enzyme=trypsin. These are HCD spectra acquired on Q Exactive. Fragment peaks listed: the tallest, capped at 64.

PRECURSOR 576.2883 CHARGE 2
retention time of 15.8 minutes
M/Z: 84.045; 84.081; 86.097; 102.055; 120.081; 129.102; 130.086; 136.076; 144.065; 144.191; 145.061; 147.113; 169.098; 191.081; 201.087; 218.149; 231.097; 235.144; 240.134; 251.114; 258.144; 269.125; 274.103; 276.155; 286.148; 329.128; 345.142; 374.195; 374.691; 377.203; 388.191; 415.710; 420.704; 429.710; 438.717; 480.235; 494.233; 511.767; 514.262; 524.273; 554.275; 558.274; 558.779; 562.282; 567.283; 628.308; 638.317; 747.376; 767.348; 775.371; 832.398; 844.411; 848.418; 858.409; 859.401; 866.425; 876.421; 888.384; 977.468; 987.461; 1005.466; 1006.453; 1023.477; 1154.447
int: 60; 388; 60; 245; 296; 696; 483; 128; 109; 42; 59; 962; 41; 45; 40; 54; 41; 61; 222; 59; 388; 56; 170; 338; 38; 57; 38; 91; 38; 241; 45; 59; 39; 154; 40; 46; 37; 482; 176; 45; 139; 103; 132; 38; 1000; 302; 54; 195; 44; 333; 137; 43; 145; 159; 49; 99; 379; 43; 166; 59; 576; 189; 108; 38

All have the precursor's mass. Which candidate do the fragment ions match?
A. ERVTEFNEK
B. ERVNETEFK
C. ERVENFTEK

Answer C: ERVENFTEK. b and y ions that find a matching peak: 9 for A, 10 for B and 16 for C.

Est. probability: 99%
Peak annotations:
567.28 p-H2O++
147.11 y1
129.10 y1-H2O
1005.47 b8
130.09 y1-NH3
511.77 y8++
258.14 y2-H2O
84.08 imm K-NH3
876.42 b7
276.16 y2
775.37 b6
628.31 b5
120.08 imm F
102.06 a1
377.20 y3
747.38 a6
514.26 b4
977.47 a8
858.41 b7-H2O
429.71 b7-H2O++
848.42 y7-H2O
866.43 y7
84.05 imm E-H2O
987.46 b8-H2O
269.13 b2-NH3
638.32 y5
859.40 b7-NH3
524.27 y4
388.19 b6++
767.35 y6
231.10 internal-TE
438.72 b7++
286.15 b2
494.23 b8-H2O++
Likely interfering peptide: SGEAPAC[Carbamidomethyl]PNGPQGATDAK, 3+, precursor 576.59. Ions: b2 145.06, y2 218.15, b3 274.10, b4 345.14, y6 562.28, y9 844.41